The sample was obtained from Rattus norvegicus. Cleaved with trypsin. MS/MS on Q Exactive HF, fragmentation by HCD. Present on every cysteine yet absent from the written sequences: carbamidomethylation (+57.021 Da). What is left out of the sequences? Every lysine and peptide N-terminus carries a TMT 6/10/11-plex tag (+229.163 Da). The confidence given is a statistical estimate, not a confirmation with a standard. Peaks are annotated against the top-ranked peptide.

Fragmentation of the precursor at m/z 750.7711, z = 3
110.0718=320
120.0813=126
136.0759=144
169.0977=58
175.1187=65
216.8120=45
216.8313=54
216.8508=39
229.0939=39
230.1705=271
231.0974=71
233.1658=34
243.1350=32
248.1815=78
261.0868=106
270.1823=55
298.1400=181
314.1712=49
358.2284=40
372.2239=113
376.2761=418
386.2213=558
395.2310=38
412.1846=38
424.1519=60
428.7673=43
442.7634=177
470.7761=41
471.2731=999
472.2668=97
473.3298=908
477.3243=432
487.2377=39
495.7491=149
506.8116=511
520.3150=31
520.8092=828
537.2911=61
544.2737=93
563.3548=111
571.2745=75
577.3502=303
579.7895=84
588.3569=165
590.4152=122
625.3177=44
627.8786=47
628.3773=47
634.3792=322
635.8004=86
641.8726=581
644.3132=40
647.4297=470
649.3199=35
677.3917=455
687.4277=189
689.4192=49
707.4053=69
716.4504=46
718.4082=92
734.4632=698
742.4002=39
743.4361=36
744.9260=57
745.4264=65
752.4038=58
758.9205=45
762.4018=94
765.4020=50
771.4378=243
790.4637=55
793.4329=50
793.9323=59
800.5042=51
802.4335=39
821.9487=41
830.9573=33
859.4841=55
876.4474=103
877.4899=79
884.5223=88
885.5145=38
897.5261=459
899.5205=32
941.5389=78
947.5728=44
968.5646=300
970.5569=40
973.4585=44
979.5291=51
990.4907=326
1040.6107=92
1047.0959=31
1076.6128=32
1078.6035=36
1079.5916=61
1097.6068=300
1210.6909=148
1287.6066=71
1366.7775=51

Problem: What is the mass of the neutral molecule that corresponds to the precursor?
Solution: 2249.291 Da. Working: subtract the proton mass 1.00728 from the m/z, then multiply by 3.

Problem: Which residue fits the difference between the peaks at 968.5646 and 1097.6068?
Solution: The spacing comes out at 129.0422. That corresponds to glutamate (E), residue mass 129.0426.

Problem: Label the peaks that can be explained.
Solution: 376.2761 is y1, 477.3243 is y2, 590.4152 is y3, 647.4297 is y4, 734.4632 is y5, 897.5261 is y6, 968.5646 is y7, 1097.6068 is y8, 1210.6909 is y9, 1366.7775 is y11, 358.2284 is b1, 634.3792 is b3, 771.4378 is b4, 386.2213 is b4^2, 884.5223 is b5, 442.7634 is b5^2, 941.5389 is b6, 471.2731 is b6^2, 1040.6107 is b7, 520.8092 is b7^2, 577.3502 is b8^2, 641.8726 is b9^2, 677.3917 is b10^2, 758.9205 is b11^2, 802.4335 is b12^2, 830.9573 is b13^2, 716.4504 is y5-18, 1079.5916 is y8-18, 793.4329 is b12-18^2, 793.9323 is b12-17^2, 821.9487 is b13-18^2, 743.4361 is a4, 243.1350 is internal IE, 270.1823 is internal LGV, 314.1712 is internal IEA, 110.0718 is immonium H, 136.0759 is immonium Y, 230.1705 is tag ion

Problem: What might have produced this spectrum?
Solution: {"QLYHLGVIEAYSGLTK": "secure"}

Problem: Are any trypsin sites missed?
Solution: No.

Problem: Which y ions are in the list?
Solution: y1, y2, y3, y4, y5, y6, y7, y8, y9 and y11.

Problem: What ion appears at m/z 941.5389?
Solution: m/z 941.5389 is due to b6, that is, the first 6 residues (QLYHLG), charge 1+.